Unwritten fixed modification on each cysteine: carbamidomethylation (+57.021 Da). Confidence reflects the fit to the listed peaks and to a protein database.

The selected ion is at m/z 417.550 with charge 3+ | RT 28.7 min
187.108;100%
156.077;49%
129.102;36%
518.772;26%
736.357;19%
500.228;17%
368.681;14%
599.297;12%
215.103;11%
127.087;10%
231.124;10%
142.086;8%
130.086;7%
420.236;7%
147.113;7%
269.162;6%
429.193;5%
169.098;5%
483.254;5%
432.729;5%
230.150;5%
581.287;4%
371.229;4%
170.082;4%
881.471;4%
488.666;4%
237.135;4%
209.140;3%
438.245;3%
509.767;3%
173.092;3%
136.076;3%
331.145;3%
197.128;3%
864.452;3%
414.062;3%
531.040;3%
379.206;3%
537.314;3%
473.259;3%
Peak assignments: 156.077 [y1]; 173.092 [int AT]; 187.108 [a2]; 209.140 [int HV-CO]; 215.103 [b2]; 230.150 [int TK]; 237.135 [int HV]; 269.162 [y2]; 331.145 [int VAC]; 368.681 [y6²⁺]; 379.206 [y10³⁺]; 429.193 [y3]; 432.729 [y7²⁺]; 438.245 [int ATKH]; 483.254 [y8²⁺]; 500.228 [y4]; 509.767 [y9-H2O²⁺]; 518.772 [y9²⁺]; 599.297 [y5]; 736.357 [y6]; 864.452 [y7]
Likeliest peptide: DVATKHVACLH
Probability correct: 99%
Alternatives: none found
Mods: only the fixed ones
Elemental formula: C53H87N17O16S
Monoisotopic mass: 1249.6237 Da
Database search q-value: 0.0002
Protein match: LOW QUALITY PROTEIN: kinesin-like protein Klp61F (LOC113501832, A0A7E5WE16)
Protein positions: 505-515
Residues the ladder does not order: none

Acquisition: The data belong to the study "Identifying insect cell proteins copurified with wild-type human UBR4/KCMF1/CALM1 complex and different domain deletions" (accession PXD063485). Organism of origin: Trichoplusia ni. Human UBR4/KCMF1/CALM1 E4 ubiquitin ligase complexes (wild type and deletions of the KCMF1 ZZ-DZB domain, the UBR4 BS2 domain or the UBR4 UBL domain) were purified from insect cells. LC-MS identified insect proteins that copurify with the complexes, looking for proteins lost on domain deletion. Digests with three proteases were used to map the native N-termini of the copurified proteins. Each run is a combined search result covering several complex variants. Sample conditions: strain: High Five cells; material: purified recombinant human UBR4/KCMF1/CALM1 complex with copurified insect proteins; extract: HisTrap affinity and size-exclusion purification. The digest was prepared with Asp-N. Instrument: Orbitrap Exploris 480, HCD.